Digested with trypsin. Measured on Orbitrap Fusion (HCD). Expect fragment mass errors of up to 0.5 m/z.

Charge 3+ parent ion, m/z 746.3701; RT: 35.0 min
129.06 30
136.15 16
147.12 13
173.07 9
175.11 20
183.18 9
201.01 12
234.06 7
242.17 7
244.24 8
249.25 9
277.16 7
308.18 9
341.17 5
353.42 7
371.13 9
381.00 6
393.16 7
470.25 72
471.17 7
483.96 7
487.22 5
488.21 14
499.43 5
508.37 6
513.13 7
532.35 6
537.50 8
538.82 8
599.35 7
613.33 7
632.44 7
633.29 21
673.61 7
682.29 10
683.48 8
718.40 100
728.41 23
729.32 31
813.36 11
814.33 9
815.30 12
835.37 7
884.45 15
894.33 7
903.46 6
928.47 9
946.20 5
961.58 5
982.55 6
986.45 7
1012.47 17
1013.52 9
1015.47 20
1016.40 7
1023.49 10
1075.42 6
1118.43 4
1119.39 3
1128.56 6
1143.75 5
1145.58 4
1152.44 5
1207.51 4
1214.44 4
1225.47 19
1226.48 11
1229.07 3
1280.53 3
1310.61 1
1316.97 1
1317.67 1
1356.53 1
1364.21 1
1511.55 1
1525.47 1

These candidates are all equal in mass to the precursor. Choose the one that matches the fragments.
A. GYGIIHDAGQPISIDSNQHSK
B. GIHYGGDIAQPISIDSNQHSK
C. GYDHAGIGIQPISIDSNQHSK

Select B (GIHYGGDIAQPISIDSNQHSK). The b and y ion matches total 14 for A, 16 for B and 14 for C.

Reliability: 98%
Peak annotations: 129.06 (y1-H2O), 136.15 (imm Y), 147.12 (y1), 234.06 (y2), 308.18 (b3), 371.13 (y3), 508.37 (y9++), 682.29 (b7-H2O or y6-H2O), 813.36 (b8), 815.30 (y7), 884.45 (b9), 928.47 (y8), 1012.47 (b10), 1013.52 (b10 13C), 1015.47 (y9), 1016.40 (y9 13C), 1128.56 (y10), 1225.47 (y11), 1226.48 (y11 13C)